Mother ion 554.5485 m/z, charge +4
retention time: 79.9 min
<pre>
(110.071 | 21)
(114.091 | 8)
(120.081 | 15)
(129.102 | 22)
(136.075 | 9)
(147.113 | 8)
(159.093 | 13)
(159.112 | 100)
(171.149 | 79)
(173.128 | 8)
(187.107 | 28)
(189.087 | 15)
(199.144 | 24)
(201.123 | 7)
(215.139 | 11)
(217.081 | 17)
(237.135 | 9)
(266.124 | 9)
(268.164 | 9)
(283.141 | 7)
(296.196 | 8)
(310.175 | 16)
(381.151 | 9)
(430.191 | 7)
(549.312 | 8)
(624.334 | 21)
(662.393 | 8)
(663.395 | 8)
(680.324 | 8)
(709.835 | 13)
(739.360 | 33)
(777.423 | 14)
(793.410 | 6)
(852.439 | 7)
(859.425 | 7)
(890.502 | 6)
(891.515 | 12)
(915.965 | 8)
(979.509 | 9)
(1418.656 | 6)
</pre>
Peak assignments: y1 +K 147.113, y2 +Y 310.175, y5 +GKE 624.334, y6 +N[+0.9840] 739.360, y7 +L 852.439, y11 1418.656, y11^2+ 709.835, y14^2+ +TVV 859.425, y15^2+ +L 915.965, b2 +VV 199.144, y1-18 129.102, b3-18 268.164, a2 171.149, int. VS-28 159.112, int. TV-28 173.128, int. VS 187.107, int. TV 201.123, int. LT 215.139, int. VH 237.135, int. HQ 266.124, int. HQD 381.151, int. N[+0.9840]GKE 430.191, Imm-H 110.071, Imm-Y 136.075, Imm-W 159.093
Best candidate: VVSVLTVVHQDWLN[+0.9840]GKEYK (confidence 99%)
Modified residues: deamidation on N14
Theoretical neutral mass: 2214.1685 Da
Bond coverage: 9 of 18
Protein match: Immunoglobulin heavy constant gamma 2 (IGHG2, P01859)
Organism: Homo sapiens
Precursor neutral mass: 2214.165 Da

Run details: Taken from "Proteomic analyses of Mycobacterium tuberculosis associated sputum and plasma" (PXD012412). Species listed for the study: Mycobacterium tuberculosis and Homo sapiens. Sample details: extract: FASP tryptic digest. The peptides result from digestion with trypsin. Recorded with HCD fragmentation (instrument: Q Exactive).